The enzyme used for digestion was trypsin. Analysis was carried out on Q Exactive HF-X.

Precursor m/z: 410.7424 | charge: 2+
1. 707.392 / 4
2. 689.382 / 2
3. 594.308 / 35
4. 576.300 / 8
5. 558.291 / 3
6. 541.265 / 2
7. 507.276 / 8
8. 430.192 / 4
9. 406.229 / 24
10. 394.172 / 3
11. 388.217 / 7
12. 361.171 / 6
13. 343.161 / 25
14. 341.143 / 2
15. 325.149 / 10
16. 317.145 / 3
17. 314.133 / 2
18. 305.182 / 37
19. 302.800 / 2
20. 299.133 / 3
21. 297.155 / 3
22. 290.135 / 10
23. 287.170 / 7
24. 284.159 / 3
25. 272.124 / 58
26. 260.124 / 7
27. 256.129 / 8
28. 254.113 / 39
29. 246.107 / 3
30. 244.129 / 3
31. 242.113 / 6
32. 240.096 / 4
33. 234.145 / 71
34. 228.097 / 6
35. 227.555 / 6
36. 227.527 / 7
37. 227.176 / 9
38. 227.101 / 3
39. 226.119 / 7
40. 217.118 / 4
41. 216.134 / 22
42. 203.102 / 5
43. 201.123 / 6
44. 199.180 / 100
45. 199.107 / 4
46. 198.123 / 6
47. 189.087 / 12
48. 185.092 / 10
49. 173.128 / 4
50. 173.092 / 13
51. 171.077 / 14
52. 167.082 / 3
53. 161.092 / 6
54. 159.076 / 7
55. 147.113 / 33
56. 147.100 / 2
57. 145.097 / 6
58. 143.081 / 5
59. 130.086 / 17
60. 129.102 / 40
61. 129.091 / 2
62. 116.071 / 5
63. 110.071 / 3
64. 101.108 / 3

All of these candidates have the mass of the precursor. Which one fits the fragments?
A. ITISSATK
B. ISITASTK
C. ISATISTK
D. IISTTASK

IISTTASK, choice D.

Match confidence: 99%
Marked peaks: 101.108 (imm. K), 129.102 (y1-H2O), 130.086 (y1-NH3), 145.097 (internal TA-CO), 147.113 (y1), 159.076 (internal AS), 161.092 (internal ST-CO), 171.077 (internal ST-H2O), 173.092 (internal TA), 173.128 (internal IS-CO), 185.092 (internal TT-H2O), 189.087 (internal ST), 199.180 (a2), 201.123 (internal IS), 203.102 (internal TT), 216.134 (y2-H2O), 217.118 (y2-NH3), 227.176 (b2), 234.145 (y2), 242.113 (internal TAS-H2O), 260.124 (internal TAS), 272.124 (internal STT-H2O), 287.170 (y3-H2O), 290.135 (internal STT), 305.182 (y3), 361.171 (internal STTA), 388.217 (y4-H2O), 406.229 (y4), 507.276 (y5), 576.300 (y6-H2O), 594.308 (y6), 689.382 (y7-H2O), 707.392 (y7)